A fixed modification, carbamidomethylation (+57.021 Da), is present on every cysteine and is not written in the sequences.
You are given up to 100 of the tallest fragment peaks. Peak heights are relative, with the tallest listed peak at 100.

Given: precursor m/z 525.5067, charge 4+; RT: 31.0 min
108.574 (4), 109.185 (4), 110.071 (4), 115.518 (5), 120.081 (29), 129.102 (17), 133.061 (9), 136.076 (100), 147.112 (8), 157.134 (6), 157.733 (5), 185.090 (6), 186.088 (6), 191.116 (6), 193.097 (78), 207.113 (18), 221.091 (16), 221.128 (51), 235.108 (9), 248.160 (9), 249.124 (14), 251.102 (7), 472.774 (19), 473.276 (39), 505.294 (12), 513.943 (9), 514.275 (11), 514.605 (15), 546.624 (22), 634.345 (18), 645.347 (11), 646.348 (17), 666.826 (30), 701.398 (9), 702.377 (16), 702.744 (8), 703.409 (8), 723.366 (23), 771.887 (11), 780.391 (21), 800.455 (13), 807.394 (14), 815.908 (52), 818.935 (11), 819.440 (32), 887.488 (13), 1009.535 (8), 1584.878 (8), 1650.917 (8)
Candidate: GYTFANLGEHEFVEEKTK (very strong, 99%)
Modified residues: none; Theoretical neutral mass: 2098.0007 Da; Error: -1.4 ppm; Share of listed intensity explained: 60%; From protein: SUMO-activating enzyme subunit 1 (SAE1, Q9UBE0); Location: 163-180; Observed mass: 2097.998 Da; Specificity: one end was not made by the enzyme; Residues whose order the peaks leave open: G1-Y2, T3-F4, G8-H10, E11-V13, E15-K16
Fragment assignments:
mz,ion
147.112,y1+
248.160,y2+
505.294,y4+
634.345,y5+
1009.535,y8+
666.826,y11++
723.366,y12++
780.391,y13++
815.908,y14++
221.091,b2+
129.102,y1-H2O+
771.887,y13-NH3++
807.394,y14-NH3++
193.097,a2+
186.088,internal-AN
221.128,internal-TF-CO
249.124,internal-TF
110.071,Imm-H
120.081,Imm-F
136.076,Imm-Y

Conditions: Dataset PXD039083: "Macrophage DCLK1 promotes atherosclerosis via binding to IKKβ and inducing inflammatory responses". Origin (species): Homo sapiens. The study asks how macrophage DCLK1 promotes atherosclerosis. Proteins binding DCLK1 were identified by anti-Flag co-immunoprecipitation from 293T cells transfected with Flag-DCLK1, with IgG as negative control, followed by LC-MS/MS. The sample: strain: HEK293T; material: cell lysate immunoprecipitate; genotype: Flag-DCLK1 overexpression; extract: co-immunoprecipitation. The proteins were cleaved with trypsin. Spectra were acquired by HCD fragmentation; the instrument was Q Exactive Plus.